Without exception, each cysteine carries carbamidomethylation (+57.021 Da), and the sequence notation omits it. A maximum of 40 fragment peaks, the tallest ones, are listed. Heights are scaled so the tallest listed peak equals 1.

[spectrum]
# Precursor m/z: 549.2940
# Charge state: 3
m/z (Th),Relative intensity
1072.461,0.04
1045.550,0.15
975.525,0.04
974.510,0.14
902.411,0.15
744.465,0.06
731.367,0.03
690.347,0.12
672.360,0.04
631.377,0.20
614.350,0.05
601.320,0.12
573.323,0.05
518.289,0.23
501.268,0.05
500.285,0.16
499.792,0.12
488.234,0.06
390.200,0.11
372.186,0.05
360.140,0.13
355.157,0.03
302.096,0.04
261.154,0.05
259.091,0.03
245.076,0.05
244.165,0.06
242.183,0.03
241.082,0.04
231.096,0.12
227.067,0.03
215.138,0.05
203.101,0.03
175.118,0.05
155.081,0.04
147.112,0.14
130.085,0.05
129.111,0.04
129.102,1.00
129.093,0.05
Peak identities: 147.112 y1+ +K, 261.154 y2+ +N, 390.200 y3+ +E, 518.289 y4+ +K, 631.377 y5+ +I, 744.465 y6+ +I, 974.510 y8+ +N[Deamidated]D, 1045.550 y9+ +A, 488.234 b4+, 601.320 b5+ +I, 672.360 b6+ +A, 902.411 b8+ +N[Deamidated]D, 129.102 y1-H2O+, 130.085 y1-NH3+, 372.186 y3-H2O+, 500.285 y4-H2O+, 501.268 y4-NH3+, 614.350 y5-NH3+, 573.323 a5+, 203.101 int TE-CO, 231.096 int TE, 241.082 int EE-H2O, 242.183 int IK, 259.091 int EE, 302.096 int AN[Deamidated]D, 360.140 int TEE, 975.525 y8+ isotope
Possible peptides:
1) KTEEIAN[Deamidated]DIIKENK [99%]
PTMs: deamidation on N7
Molecular formula: C70H120N18O27
Matched intensity: 82%
Backbone bonds with an ion: 9 of 13

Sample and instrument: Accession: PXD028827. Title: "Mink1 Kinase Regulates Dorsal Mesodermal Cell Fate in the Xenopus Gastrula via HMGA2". This sample is of Xenopus tropicalis origin. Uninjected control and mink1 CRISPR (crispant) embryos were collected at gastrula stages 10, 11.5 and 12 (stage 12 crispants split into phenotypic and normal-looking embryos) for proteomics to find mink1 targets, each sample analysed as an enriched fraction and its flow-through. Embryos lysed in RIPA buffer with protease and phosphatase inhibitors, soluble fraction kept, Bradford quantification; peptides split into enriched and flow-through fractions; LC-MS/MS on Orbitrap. Experimental condition: material: whole embryo lysate, soluble fraction; genotype: wild type; treatment: uninjected control; time: stage 11.5. Mass spectrometer: LTQ Orbitrap Elite.